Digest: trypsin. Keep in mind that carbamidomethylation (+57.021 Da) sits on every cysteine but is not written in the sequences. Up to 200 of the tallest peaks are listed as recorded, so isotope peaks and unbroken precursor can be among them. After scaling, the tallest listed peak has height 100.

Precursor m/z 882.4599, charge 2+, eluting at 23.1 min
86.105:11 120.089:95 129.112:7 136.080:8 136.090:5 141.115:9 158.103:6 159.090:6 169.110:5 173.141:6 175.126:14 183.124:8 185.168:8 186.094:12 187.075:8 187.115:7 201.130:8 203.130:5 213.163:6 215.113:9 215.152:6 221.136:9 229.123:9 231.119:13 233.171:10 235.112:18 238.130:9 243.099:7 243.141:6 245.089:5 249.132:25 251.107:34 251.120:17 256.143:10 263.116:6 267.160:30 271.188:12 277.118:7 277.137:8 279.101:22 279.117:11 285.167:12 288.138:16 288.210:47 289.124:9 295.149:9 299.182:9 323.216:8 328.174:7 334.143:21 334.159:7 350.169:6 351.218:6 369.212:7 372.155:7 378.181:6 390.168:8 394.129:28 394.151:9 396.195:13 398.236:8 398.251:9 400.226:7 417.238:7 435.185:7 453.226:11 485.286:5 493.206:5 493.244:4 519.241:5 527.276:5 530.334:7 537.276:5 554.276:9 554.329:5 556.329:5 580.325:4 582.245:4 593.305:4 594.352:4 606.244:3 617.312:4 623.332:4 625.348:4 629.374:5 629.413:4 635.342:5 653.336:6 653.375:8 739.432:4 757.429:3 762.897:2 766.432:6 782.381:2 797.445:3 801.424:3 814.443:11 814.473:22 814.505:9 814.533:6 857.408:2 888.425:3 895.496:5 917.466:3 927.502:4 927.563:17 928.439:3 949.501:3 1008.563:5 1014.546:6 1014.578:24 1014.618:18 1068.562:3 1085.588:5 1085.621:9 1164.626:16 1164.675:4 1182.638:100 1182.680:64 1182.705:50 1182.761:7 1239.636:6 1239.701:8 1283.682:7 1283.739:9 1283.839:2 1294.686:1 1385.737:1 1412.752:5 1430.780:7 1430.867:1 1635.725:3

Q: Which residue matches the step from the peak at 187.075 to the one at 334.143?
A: Here the gap is 147.068, a match for phenylalanine (F) with its residue mass of 147.068.

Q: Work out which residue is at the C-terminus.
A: R = arginine.

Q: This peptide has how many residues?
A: The peptide has 16 residues.

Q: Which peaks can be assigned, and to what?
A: 288.210 [y_2 +IR], 417.238 [y_3 +E], 530.334 [y_4 +L], 629.374 [y_5 +V], 757.429 [y_6 +Q], 814.473 [y_7 +G], 927.563 [y_8 +L], 1014.578 [y_9 +S], 1085.621 [y_10 +A], 1182.680 [y_11 +P], 1283.739 [y_12 +T], 1430.780 [y_13 +F], 187.075 [b_2 +AD], 334.143 [b_3 +F], 582.245 [b_5 +FT], 400.226 [y_3-NH3], 739.432 [y_6-H2O], 797.445 [y_7-NH3], 1068.562 [y_10-NH3], 1164.675 [y_11-H2O], 1412.752 [y_13-H2O], 369.212 [internal PASL], 378.181 [internal FFT-H2O], 396.195 [internal FFT], 398.236 [internal LGQV], 493.244 [internal FFTP], 129.112 [imm R]

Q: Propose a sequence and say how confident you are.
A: ADFFTPASLGQVLEIR (0.99)

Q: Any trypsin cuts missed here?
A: Zero missed sites.

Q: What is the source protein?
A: Acyl-CoA thioesterase YbgC (ybgC, P94842, Helicobacter pylori), residues 54 to 69.

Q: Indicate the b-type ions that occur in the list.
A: b2, b3 and b5.

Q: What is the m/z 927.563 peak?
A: Assignment for m/z 927.563: y_8, i.e. the last 8 residues (LGQVLEIR), charge 1+.